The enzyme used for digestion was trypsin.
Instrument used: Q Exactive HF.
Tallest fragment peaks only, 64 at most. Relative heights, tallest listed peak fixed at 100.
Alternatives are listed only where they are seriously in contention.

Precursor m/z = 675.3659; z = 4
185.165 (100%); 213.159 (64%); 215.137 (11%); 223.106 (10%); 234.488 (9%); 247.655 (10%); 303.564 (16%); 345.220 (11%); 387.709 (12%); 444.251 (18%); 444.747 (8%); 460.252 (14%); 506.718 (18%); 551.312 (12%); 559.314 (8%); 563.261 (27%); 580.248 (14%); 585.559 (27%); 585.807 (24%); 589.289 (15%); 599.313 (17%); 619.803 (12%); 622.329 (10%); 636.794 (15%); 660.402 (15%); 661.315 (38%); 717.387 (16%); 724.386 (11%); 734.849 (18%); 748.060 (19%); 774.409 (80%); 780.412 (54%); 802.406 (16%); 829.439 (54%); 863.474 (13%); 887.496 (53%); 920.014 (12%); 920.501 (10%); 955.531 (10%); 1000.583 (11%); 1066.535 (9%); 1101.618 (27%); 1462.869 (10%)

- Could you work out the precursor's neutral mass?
  Mass (neutral) 2697.434 Da, computed as (m/z − 1.00728) × 4.

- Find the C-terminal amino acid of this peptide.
  R = arginine.

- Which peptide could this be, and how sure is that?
  #1 IVFPAAEDREQDLITIIGKEDAVR	0.99

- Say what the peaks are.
  185.17 [a2], 213.16 [b2], 215.14 [internal IT], 345.22 [y3], 387.71 [y7(2+)], 444.25 [y8(2+)], 460.25 [y4], 551.31 [y10(2+)], 585.56 [y21(4+)], 585.81 [y21(4+) M+1], 589.29 [y5], 619.80 [b11-H2O(2+)], 622.33 [y22(4+)], 717.39 [y6], 724.39 [y19(3+)], 748.06 [y20(3+)], 774.41 [y7], 780.41 [y21(3+)], 829.44 [y22(3+)], 887.50 [y8], 920.01 [y16-NH3(2+)], 1000.58 [y9], 1101.62 [y10]